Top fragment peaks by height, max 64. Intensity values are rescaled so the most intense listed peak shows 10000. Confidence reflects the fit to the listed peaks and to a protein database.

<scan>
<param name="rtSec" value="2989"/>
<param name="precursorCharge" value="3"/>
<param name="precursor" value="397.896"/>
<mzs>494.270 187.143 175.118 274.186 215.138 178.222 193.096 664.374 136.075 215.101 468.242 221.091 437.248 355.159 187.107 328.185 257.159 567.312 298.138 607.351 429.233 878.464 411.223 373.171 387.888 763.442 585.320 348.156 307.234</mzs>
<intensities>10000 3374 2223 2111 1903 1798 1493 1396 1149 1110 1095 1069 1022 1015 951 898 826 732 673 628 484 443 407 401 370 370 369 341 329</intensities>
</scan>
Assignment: TLVDVGLGYVR (high)
Mods: none
Calculated monoisotopic mass: 1190.6659 Da
Share of listed intensity explained: 85%
Bonds covered: 9 of 10
Taxon: Mycolicibacterium smegmatis
Measured neutral mass: 1190.666 Da
Assignments:
136.08 imm Y
175.12 y1
187.11 VD-CO internal
187.14 a2
193.10 GY-CO internal
215.10 VD internal
215.14 b2
221.09 GY internal
257.16 y2-NH3
274.19 y2
328.19 LVD internal
411.22 b4-H2O
429.23 b4
437.25 y3
494.27 y4
567.31 b6-H2O
585.32 b6
607.35 y5
664.37 y6
763.44 y7
878.46 y8

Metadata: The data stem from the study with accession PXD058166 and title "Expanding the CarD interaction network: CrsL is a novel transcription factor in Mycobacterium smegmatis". The material is from Mycolicibacterium smegmatis. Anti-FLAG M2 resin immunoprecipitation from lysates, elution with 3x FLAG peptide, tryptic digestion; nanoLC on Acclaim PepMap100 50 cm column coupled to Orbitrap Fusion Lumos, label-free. Recorded for this sample: material: cells; genotype: CarD-FLAG; treatment: anhydrotetracycline induction; dose: 1 ng/mL anhydrotetracycline; time: exponential phase (6 h); medium: Middlebrook 7H9 with 0.2% glycerol and 0.05% Tween 80; extract: anti-FLAG immunoprecipitation eluate. The digesting enzyme was trypsin. Fragmentation by HCD; spectra measured on Orbitrap Fusion Lumos.